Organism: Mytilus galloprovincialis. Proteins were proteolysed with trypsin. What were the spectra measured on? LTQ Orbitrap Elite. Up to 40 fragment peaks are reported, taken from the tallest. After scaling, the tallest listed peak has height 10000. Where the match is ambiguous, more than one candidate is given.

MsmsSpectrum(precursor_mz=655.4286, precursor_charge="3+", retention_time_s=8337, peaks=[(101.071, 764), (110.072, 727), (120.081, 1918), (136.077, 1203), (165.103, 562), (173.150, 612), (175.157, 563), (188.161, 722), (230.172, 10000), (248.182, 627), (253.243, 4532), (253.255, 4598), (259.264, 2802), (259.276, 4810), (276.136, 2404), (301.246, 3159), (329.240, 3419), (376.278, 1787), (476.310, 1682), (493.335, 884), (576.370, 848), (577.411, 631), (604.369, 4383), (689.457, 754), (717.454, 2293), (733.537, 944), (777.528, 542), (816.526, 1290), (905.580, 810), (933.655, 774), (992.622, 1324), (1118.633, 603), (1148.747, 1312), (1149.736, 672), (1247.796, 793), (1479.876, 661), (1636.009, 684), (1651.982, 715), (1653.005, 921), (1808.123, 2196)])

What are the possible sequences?
1) [TMT6plex]-VFQLVSQSLK[TMT6plex]K[TMT6plex] (prob. 99%)

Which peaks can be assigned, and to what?
ion	m/z
y1	376.278
y2	733.537
y4	933.655
y6	1148.747
b1	329.240
b2	476.310
b3	604.369
b4	717.454
b5	816.526
a1	301.246
a3	576.370
a4	689.457
Imm-Q	101.071
Imm-F	120.081
intact tag	230.172

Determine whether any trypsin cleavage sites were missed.
1, C-terminal to K10.

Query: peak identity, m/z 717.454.
m/z 717.454 corresponds to b4, i.e. the first 4 residues (VFQL), charge 1+.